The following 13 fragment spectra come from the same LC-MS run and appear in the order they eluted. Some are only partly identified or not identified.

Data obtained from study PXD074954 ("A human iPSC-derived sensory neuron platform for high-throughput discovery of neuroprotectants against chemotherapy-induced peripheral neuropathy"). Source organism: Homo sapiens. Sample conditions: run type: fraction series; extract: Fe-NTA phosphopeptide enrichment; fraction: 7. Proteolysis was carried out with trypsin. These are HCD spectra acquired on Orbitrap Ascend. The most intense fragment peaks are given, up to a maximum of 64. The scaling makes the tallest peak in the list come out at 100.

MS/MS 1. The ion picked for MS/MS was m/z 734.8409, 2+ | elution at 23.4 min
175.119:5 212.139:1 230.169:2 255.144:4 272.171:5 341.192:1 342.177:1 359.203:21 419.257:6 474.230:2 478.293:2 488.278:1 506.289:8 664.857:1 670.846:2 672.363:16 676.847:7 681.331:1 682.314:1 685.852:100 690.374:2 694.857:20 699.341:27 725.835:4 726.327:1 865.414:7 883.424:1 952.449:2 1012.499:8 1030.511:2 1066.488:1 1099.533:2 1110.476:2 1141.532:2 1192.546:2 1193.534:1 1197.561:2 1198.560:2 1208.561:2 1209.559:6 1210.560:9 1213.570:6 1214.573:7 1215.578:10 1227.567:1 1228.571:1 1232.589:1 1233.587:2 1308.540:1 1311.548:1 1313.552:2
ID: [TMTpro]-NSPS[Phospho]PQDSPR
Probability correct: 95%
Modifications: a TMTpro tag on the N-terminus and phosphorylation on S4 | Backbone bonds with an ion: 7 of 9 | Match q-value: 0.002 | Protein match: Nuclear factor 1 C-type (NFIC, P08651) | Organism: Homo sapiens
Ion assignments: 175.12: y1+ +R, 272.17: y2+ +P, 359.20: y3+ +S, 474.23: y4+ +D, 699.34: y6+ +PQ, 419.26: b1+ +[TMTpro]-N, 506.29: b2+ +S, 1110.48: b7+, 255.14: y2-NH3+, 341.19: y3-H2O+, 342.18: y3-NH3+, 681.33: y6-H2O+, 682.31: y6-NH3+, 865.41: y8-H3PO4+, 952.45: y9-H3PO4+, 488.28: b2-H2O+, 672.36: b4-H3PO4+, 1012.50: b7-H3PO4+, 1099.53: b8-H3PO4+, 478.29: a2+, 685.85: prec-H3PO4++, 725.84: prec-H2O++, 726.33: prec-NH3++

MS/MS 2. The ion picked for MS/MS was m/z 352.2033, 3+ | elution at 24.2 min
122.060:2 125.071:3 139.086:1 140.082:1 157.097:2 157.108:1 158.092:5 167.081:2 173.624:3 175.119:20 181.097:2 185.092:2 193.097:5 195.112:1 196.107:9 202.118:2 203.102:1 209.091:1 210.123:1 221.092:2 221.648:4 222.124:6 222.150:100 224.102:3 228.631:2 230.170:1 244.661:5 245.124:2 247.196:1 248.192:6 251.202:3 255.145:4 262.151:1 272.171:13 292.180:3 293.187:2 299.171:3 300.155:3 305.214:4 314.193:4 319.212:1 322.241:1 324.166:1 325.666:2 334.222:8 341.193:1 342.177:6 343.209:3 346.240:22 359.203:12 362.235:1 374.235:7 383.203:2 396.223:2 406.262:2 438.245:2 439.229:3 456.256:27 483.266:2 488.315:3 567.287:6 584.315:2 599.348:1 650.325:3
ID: [TMTpro]-S[Dehydrated]PQPPSR
Probability correct: 85%
Modifications: a TMTpro tag on the N-terminus and dehydration on S1 | Backbone bonds with an ion: 6 of 6 | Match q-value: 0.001 | Protein match: Zinc finger CCCH domain-containing protein 18 (ZC3H18, Q86VM9) | Organism: Homo sapiens
Ion assignments: 175.12: y1+ +R, 262.15: y2+ +S, 359.20: y3+ +P, 456.26: y4+ +P, 228.63: y4++, 584.32: y5+ +Q, 374.24: b1+ +[TMTpro]-S[Dehydrated], 599.35: b3+ +PQ, 157.11: y1-H2O+, 158.09: y1-NH3+, 245.12: y2-NH3+, 341.19: y3-H2O+, 342.18: y3-NH3+, 438.25: y4-H2O+, 439.23: y4-NH3+, 567.29: y5-NH3+, 346.24: a1+, 305.21: cleaved tag

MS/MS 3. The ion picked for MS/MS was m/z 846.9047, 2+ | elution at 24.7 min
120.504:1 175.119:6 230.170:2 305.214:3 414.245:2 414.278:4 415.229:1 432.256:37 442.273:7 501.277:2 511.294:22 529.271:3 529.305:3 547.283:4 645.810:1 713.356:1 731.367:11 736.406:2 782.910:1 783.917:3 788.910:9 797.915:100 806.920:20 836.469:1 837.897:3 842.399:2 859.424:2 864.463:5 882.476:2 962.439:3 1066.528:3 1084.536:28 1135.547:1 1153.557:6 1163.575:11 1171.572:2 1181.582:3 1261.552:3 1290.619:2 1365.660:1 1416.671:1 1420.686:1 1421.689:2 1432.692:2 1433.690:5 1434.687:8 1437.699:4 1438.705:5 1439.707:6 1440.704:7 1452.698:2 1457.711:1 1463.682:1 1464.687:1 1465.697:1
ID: [TMTpro]-HSPQQPS[Phospho]N[Deamidated]GSLR
Probability correct: 50%
Ion assignments: 175.12: y1+ +R, 432.26: y4+ +GSL, 547.28: y5+ +N[Deamidated], 442.27: b1+ +[TMTpro]-H, 529.31: b2+ +S, 882.48: b5+ +PQQ, 1261.55: b8+ +PS[Phospho]N[Deamidated], 414.25: y4-H2O+, 415.23: y4-NH3+, 529.27: y5-H2O+, 713.36: y7-H3PO4+, 1066.53: y10-H3PO4+, 1153.56: y11-H3PO4+, 511.29: b2-H2O+, 736.41: b4-H2O+, 864.46: b5-H2O+, 1163.58: b8-H3PO4+, 414.28: a1+, 797.92: prec-H3PO4++, 837.90: prec-H2O++, 305.21: cleaved tag

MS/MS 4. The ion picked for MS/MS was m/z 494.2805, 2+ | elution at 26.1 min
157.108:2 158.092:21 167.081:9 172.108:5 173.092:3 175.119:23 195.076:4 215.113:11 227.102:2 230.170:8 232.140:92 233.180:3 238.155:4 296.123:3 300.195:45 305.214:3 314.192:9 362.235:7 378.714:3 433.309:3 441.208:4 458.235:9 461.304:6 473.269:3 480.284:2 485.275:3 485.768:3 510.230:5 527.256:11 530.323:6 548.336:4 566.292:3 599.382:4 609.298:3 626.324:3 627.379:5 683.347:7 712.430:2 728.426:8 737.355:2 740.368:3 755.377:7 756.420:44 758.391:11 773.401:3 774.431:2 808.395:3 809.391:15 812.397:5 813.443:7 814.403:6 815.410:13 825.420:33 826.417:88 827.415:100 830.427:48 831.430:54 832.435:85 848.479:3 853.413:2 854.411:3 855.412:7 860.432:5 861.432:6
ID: [TMTpro]-GVS[Dehydrated]PEGR
Probability correct: 90%
Modifications: a TMTpro tag on the N-terminus and dehydration on S3 | Backbone bonds with an ion: 6 of 6 | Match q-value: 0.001 | Protein match: Apical junction component 1 homolog (AJM1, C9J069) | Organism: Homo sapiens
Ion assignments: 175.12: y1+ +R, 232.14: y2+ +G, 458.24: y4+ +PE, 527.26: y5+ +S[Dehydrated], 626.32: y6+ +V, 362.24: b1+ +[TMTpro]-G, 461.30: b2+ +V, 530.32: b3+ +S[Dehydrated], 627.38: b4+ +P, 756.42: b5+ +E, 813.44: b6+ +G, 157.11: y1-H2O+, 158.09: y1-NH3+, 215.11: y2-NH3+, 441.21: y4-NH3+, 510.23: y5-NH3+, 609.30: y6-NH3+, 433.31: a2+, 599.38: a4+, 728.43: a5+, 485.28: prec-H2O++, 485.77: prec-NH3++, 296.12: S[Dehydrated]PE internal, 305.21: cleaved tag

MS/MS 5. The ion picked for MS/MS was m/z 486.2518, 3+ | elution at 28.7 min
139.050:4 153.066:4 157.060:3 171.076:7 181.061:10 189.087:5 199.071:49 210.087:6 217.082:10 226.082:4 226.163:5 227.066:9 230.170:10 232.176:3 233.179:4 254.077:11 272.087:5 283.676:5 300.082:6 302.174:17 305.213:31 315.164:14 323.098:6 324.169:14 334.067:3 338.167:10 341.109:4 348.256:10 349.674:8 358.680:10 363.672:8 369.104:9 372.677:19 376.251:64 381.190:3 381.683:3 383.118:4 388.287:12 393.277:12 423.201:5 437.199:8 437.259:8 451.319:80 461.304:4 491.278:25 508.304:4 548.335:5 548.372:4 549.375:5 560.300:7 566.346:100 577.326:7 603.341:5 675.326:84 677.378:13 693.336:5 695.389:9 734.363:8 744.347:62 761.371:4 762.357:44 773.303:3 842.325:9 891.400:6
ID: [TMTpro]-ADS[Dehydrated]DSEDK[TMTpro]
Probability correct: 65%
Not ruled out: [TMTpro]-ADSDS[Dehydrated]EDK[TMTpro] (prob. 20%)
Positional isomers that this scan does not fully resolve.
Protein match: Chromobox protein homolog 1 (CBX1, P83916) | Organism: Homo sapiens
Ion assignments for the leading candidate: 451.32: y1+ +K[TMTpro], 226.16: y1++, 566.35: y2+ +D, 283.68: y2++, 695.39: y3+ +E, 376.25: b1+ +[TMTpro]-A, 491.28: b2+ +D, 560.30: b3+ +S[Dehydrated], 675.33: b4+ +D, 762.36: b5+ +S, 891.40: b6+ +E, 548.34: y2-H2O+, 677.38: y3-H2O+, 744.35: b5-H2O+, 348.26: a1+, 734.36: a5+, 189.09: SE-CO internal, 199.07: SE-H2O internal, 217.08: SE internal, 254.08: S[Dehydrated]DS-H2O internal, 272.09: S[Dehydrated]DS internal, 300.08: DS[Dehydrated]D internal, 305.21: cleaved tag

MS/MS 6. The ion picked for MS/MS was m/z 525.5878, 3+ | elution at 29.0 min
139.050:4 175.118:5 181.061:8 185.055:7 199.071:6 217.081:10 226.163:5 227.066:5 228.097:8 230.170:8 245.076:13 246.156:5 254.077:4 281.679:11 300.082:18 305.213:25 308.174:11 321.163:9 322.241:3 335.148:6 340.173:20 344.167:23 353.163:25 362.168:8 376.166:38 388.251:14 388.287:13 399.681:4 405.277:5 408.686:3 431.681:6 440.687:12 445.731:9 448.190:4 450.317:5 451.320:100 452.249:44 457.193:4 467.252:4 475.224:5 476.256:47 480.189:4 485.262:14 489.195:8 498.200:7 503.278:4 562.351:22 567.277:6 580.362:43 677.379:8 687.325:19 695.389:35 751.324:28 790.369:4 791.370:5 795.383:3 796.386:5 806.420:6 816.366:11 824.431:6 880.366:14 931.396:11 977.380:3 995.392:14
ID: [TMTpro]-M[Oxidation]DS[Dehydrated]DEDEK[TMTpro]
Probability correct: 85%
Modifications: a TMTpro tag on the N-terminus, oxidation on M1, dehydration on S3 and a TMTpro tag on K8 | Backbone bonds with an ion: 6 of 7 | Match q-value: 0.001 | Protein match: Protein IWS1 homolog (IWS1, Q96ST2) | Organism: Homo sapiens
Ion assignments: 451.32: y1+ +K[TMTpro], 226.16: y1++, 580.36: y2+ +E, 695.39: y3+ +D, 824.43: y4+ +E, 452.25: b1+ +[TMTpro]-M[Oxidation], 567.28: b2+ +D, 751.32: b4+ +S[Dehydrated]D, 880.37: b5+ +E, 995.39: b6+ +D, 562.35: y2-H2O+, 281.68: y2-H2O++, 677.38: y3-H2O+, 806.42: y4-H2O+, 503.28: b2-CH4SO+, 687.33: b4-CH4SO+, 816.37: b5-CH4SO+, 931.40: b6-CH4SO+, 977.38: b6-H2O+, 185.06: DS[Dehydrated] internal, 217.08: DE-CO internal, 227.07: DE-H2O internal, 245.08: DE internal, 300.08: DS[Dehydrated]D internal, 305.21: cleaved tag

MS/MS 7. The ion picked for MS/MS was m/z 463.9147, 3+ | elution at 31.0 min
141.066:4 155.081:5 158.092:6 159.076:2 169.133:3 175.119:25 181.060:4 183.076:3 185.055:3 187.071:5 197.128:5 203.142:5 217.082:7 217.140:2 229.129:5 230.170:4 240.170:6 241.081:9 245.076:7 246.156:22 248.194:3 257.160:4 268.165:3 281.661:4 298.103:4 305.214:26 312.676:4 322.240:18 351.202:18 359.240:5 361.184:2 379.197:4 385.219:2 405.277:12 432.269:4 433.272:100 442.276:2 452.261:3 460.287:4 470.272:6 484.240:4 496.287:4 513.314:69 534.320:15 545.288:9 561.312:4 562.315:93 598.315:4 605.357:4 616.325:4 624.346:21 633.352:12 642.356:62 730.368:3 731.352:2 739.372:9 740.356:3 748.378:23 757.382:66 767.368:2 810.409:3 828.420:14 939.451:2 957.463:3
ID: [TMTpro]-QEADEAT[Dehydrated]LAR
Probability correct: 80%
Ion assignments: 175.12: y1+ +R, 246.16: y2+ +A, 359.24: y3+ +L, 442.28: y4+ +T[Dehydrated], 513.31: y5+ +A, 257.16: y5++, 642.36: y6+ +E, 757.38: y7+ +D, 379.20: y7++, 828.42: y8+ +A, 957.46: y9+ +E, 433.27: b1+ +[TMTpro]-Q, 562.32: b2+ +E, 633.35: b3+ +A, 748.38: b4+ +D, 158.09: y1-NH3+, 229.13: y2-NH3+, 496.29: y5-NH3+, 624.35: y6-H2O+, 312.68: y6-H2O++, 739.37: y7-H2O+, 740.36: y7-NH3+, 810.41: y8-H2O+, 939.45: y9-H2O+, 545.29: b2-NH3+, 616.33: b3-NH3+, 730.37: b4-H2O+, 731.35: b4-NH3+, 405.28: a1+, 534.32: a2+, 605.36: a3+, 155.08: AT[Dehydrated] internal, 159.08: AD-CO internal, 169.13: T[Dehydrated]L-CO internal, 187.07: AD internal, 197.13: T[Dehydrated]L internal, 217.08: DE-CO internal, 245.08: DE internal, 268.17: AT[Dehydrated]L internal, 305.21: cleaved tag

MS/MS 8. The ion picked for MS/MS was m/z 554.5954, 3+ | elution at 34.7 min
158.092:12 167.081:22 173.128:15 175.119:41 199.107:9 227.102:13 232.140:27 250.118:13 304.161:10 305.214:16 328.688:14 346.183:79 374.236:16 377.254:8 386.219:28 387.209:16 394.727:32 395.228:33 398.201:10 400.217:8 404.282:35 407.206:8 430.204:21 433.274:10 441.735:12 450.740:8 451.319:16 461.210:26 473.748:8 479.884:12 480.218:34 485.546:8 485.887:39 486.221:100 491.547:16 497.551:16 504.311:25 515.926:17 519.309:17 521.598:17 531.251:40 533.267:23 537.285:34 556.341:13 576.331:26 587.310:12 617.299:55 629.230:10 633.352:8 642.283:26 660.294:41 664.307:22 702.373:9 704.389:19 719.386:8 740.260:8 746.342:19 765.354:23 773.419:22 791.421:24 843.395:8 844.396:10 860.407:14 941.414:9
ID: [TMTpro]-AGAES[Phospho]PTMSVDGR
Probability correct: 90%
Modifications: a TMTpro tag on the N-terminus and phosphorylation on S5 | Backbone bonds with an ion: 8 of 12 | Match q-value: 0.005 | Protein match: Zinc finger protein 217 (ZNF217, O75362) | Organism: Homo sapiens
Ion assignments: 175.12: y1+ +R, 232.14: y2+ +G, 533.27: y5+ +SVD, 664.31: y6+ +M, 765.35: y7+ +T, 433.27: b2+ +[TMTpro]-AG, 504.31: b3+ +A, 633.35: b4+ +E, 158.09: y1-NH3+, 844.40: y8-H2O+, 702.37: b5-H3PO4+, 305.21: cleaved tag

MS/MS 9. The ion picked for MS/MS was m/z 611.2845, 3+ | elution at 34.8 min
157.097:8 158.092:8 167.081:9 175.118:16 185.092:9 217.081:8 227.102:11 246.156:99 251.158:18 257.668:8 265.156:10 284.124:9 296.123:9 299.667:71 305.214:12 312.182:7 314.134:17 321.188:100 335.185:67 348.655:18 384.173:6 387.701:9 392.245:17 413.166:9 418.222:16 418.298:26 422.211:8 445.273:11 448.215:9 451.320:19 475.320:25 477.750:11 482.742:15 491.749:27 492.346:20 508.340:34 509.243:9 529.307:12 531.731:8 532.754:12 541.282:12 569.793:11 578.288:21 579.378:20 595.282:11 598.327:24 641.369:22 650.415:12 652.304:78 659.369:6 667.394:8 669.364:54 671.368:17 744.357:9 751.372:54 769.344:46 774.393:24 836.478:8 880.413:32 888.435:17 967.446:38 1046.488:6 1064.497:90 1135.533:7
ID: [TMTpro]-SHS[Phospho]APSEVGFSDAR selected as M+1
Probability correct: 99%
Modifications: a TMTpro tag on the N-terminus and phosphorylation on S3 | Backbone bonds with an ion: 12 of 13 | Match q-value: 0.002 | Protein match: Leucine zipper protein 1 (LUZP1, Q86V48) | Organism: Homo sapiens
Ion assignments: 175.12: y1+ +R, 246.16: y2+ +A, 448.22: y4+ +SD, 595.28: y5+ +F, 652.30: y6+ +G, 751.37: y7+ +V, 880.41: y8+ +E, 967.45: y9+ +S, 1064.50: y10+ +P, 532.75: y10++, 1135.53: y11+ +A, 392.25: b1+ +[TMTpro]-S, 529.31: b2+ +H, 265.16: b2++, 348.66: b3++ +S[Phospho], 384.17: b4++ +A, 158.09: y1-NH3+, 1046.49: y10-H2O+, 598.33: b3-H3PO4+, 299.67: b3-H3PO4++, 669.36: b4-H3PO4+, 335.19: b4-H3PO4++, 491.75: b7-H3PO4++, 531.73: b7-H2O++, 541.28: b8-H3PO4++, 569.79: b9-H3PO4++, 744.36: b12-H3PO4++, 578.29: prec-H3PO4+++, 157.10: VG internal, 167.08: PS-H2O internal, 185.09: PS internal, 217.08: SE internal, 296.12: PSE-H2O internal, 314.13: PSE internal, 305.21: cleaved tag

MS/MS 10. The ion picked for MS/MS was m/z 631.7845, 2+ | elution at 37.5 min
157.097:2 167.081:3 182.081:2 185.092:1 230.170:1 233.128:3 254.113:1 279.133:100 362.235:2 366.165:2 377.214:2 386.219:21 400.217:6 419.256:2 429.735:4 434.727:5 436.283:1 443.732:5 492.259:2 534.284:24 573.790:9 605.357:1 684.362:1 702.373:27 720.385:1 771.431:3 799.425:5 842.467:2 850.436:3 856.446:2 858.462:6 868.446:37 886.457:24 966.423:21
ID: [TMTpro]-GGDVS[Phospho]PSPY
Probability correct: 98%
Modifications: a TMTpro tag on the N-terminus and phosphorylation on S5 | Backbone bonds with an ion: 6 of 8 | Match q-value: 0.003 | Protein match: Cyclin-dependent kinase 13 (CDK13, Q14004) | Organism: Homo sapiens
Ion assignments: 182.08: y1+ +Y, 279.13: y2+ +P, 366.17: y3+ +S, 362.24: b1+ +[TMTpro]-G, 419.26: b2+ +G, 534.28: b3+ +D, 702.37: b5-H3PO4+, 799.43: b6-H3PO4+, 886.46: b7-H3PO4+, 966.42: b7-H2O+, 157.10: PS-CO internal, 167.08: PS-H2O internal, 185.09: PS internal

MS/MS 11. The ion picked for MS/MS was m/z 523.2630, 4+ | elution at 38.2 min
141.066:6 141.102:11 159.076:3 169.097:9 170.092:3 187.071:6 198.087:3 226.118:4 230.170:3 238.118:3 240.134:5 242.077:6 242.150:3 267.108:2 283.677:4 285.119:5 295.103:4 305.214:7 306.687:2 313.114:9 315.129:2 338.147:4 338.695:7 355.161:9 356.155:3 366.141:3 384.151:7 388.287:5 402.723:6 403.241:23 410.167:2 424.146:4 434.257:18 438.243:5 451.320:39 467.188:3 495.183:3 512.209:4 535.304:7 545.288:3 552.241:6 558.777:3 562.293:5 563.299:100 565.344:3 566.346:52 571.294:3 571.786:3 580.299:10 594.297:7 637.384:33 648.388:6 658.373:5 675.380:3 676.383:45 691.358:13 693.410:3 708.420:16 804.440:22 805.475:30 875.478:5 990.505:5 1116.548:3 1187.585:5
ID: [TMTpro]-EELQAN[Deamidated]GS[Phospho]APAADK[TMTpro]
Probability correct: 90%
Modifications: a TMTpro tag on the N-terminus, deamidation on N6, phosphorylation on S8 and a TMTpro tag on K14 | Backbone bonds with an ion: 11 of 13 | Protein match: Myristoylated alanine-rich C-kinase substrate (MARCKS, P29966) | Organism: Homo sapiens
Ion assignments: 451.32: y1+ +K[TMTpro], 566.35: y2+ +D, 283.68: y2++, 637.38: y3+ +A, 708.42: y4+ +A, 805.48: y5+ +P, 403.24: y5++, 434.26: b1+ +[TMTpro]-E, 563.30: b2+ +E, 676.38: b3+ +L, 804.44: b4+ +Q, 875.48: b5+ +A, 990.51: b6+ +N[Deamidated], 545.29: b2-H2O+, 658.37: b3-H2O+, 1116.55: b8-H3PO4+, 1187.59: b9-H3PO4+, 535.30: a2+, 648.39: a3+, 141.10: AP-CO internal, 159.08: AN[Deamidated]-CO internal, 169.10: AP internal, 187.07: AN[Deamidated] internal, 240.13: APA internal, 242.15: LQ internal, 315.13: QAN[Deamidated] internal, 355.16: PAAD internal, 305.21: cleaved tag

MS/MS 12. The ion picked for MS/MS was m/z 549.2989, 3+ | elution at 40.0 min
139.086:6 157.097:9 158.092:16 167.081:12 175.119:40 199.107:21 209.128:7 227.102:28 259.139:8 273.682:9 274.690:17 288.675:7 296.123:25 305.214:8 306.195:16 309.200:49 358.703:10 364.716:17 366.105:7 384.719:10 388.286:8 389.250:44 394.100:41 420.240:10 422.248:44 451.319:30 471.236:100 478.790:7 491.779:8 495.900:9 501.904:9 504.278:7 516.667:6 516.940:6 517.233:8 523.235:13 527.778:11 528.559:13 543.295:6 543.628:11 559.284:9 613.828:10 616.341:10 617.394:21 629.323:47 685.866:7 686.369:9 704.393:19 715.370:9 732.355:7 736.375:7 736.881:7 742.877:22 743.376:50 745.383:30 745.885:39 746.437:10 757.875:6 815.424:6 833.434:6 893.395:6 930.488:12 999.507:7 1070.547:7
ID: [TMTpro]-DRAS[Dehydrated]PESLDLTR
Probability correct: 90%
Modifications: a TMTpro tag on the N-terminus and dehydration on S4 | Backbone bonds with an ion: 10 of 11 | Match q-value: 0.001 | Protein match: Prospero homeobox protein 1 (PROX1, Q92786) | Organism: Homo sapiens
Ion assignments: 175.12: y1+ +R, 389.25: y3+ +LT, 504.28: y4+ +D, 704.39: y6+ +SL, 833.43: y7+ +E, 930.49: y8+ +P, 999.51: y9+ +S[Dehydrated], 1070.55: y10+ +A, 613.83: y11++ +R, 420.24: b1+ +[TMTpro]-D, 288.68: b2++ +R, 358.70: b4++ +AS[Dehydrated], 629.32: b9++, 685.87: b10++ +L, 158.09: y1-NH3+, 259.14: y2-NH3+, 815.42: y7-H2O+, 543.30: prec-H2O+++, 543.63: prec-NH3+++, 296.12: S[Dehydrated]PE internal, 305.21: cleaved tag, 686.37: b10++ M+1

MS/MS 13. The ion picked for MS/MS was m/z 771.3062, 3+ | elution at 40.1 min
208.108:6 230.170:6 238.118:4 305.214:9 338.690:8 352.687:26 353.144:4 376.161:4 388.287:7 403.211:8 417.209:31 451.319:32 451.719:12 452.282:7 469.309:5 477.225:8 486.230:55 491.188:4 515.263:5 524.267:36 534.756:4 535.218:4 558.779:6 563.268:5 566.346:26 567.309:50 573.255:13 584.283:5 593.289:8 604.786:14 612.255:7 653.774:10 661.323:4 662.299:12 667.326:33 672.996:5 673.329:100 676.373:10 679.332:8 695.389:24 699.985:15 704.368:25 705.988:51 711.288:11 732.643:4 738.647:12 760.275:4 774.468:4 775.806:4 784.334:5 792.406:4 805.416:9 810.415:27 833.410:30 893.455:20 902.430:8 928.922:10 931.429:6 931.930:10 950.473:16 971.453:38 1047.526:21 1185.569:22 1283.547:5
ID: [TMTpro]-FDHES[Phospho]S[Phospho]PGT[Phospho]DEDK[TMTpro]
Probability correct: 99%
Modifications: a TMTpro tag on the N-terminus, phosphorylation on S5, phosphorylation on S6, phosphorylation on T9 and a TMTpro tag on K13 | Backbone bonds with an ion: 9 of 12 | Protein match: Peptidyl-prolyl cis-trans isomerase G (PPIG, Q13427) | Organism: Homo sapiens
Ion assignments: 451.32: y1+ +K[TMTpro], 566.35: y2+ +D, 695.39: y3+ +E, 810.42: y4+ +D, 573.26: y7++ +PGT[Phospho], 452.28: b1+ +[TMTpro]-F, 567.31: b2+ +D, 704.37: b3+ +H, 352.69: b3++, 833.41: b4+ +E, 417.21: b4++, 792.41: y4-H2O+, 893.46: y5-H3PO4+, 950.47: y6-H3PO4+, 1047.53: y7-H3PO4+, 524.27: y7-H3PO4++, 902.43: b5-H3PO4+, 451.72: b5-H3PO4++, 535.22: b6-H3PO4++, 612.26: b8-H3PO4++, 760.28: b10-H3PO4++, 676.37: a3+, 805.42: a4+, 738.65: prec-H3PO4+++, 305.21: cleaved tag